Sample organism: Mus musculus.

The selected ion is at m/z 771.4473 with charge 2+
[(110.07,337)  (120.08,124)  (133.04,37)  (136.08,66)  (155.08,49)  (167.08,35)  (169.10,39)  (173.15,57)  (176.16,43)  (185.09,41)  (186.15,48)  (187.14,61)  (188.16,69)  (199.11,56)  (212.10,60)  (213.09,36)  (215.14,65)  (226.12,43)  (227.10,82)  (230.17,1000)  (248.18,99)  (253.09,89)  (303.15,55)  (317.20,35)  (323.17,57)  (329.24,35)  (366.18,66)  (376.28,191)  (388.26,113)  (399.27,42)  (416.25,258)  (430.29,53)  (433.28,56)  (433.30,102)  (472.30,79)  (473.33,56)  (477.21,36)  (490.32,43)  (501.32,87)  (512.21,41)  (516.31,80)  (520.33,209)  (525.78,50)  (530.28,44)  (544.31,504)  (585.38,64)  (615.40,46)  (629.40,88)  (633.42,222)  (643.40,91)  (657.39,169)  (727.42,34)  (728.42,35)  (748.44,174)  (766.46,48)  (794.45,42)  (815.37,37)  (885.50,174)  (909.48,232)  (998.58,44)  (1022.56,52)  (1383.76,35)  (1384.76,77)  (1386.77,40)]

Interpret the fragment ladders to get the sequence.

A precursor at m/z 771.4473 with charge 2+ means a neutral mass of 1540.880 Da.

We read the y series from the C-terminus, starting from water plus a proton (19.018):
y1 376.28: +357.26 = K(+229.16)
y2 433.30: +57.02 = G
y3 520.33: +87.03 = S
y4 633.42: +113.09 = L/I
y5 748.44: +115.02 = perhaps D
y6 885.50: +137.06 = H
y7 998.58: +113.08 = L/I
End of the y ladder to MH+: 543.31 = a gap (could be Q + W, after taking off the terminal +229.16, in either order)

Here is the b series, read from the N-terminus and starting from a proton (1.007):
b1 416.25: +415.24 = W with the terminal +229.16
b2 544.31: +128.06 = Q
b3 657.39: +113.08 = L/I
b4 794.45: +137.06 = H
b5 909.48: +115.03 = perhaps D
b6 1022.56: +113.08 = L/I
Delta mass, final b ion to full peptide (MH+ minus water): 501.32 = a gap (residues unknown)

The steps fix [TMT6plex]-WQLH[115.03]LSGK[TMT6plex], where a mass stands for residues that they leave open. Any L could be I.

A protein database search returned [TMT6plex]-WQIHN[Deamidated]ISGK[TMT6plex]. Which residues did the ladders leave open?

N[Deamidated] accounts for the 115.03 gap (calc. 115.027).
Whole peptide: calculated 1540.877 Da, measured 1540.880.

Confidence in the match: 0.99
Peaks accounted for: 110.07 -> imm. H, 230.17 -> cleaved tag, 253.09 -> int HN[Deamidated], 366.18 -> int IHN[Deamidated], 376.28 -> y1, 388.26 -> a1, 416.25 -> b1, 433.30 -> y2, 516.31 -> a2, 520.33 -> y3, 544.31 -> b2, 615.40 -> y4-H2O, 629.40 -> a3, 633.42 -> y4, 657.39 -> b3, 748.44 -> y5, 766.46 -> a4, 794.45 -> b4, 885.50 -> y6, 909.48 -> b5, 998.58 -> y7, 1022.56 -> b6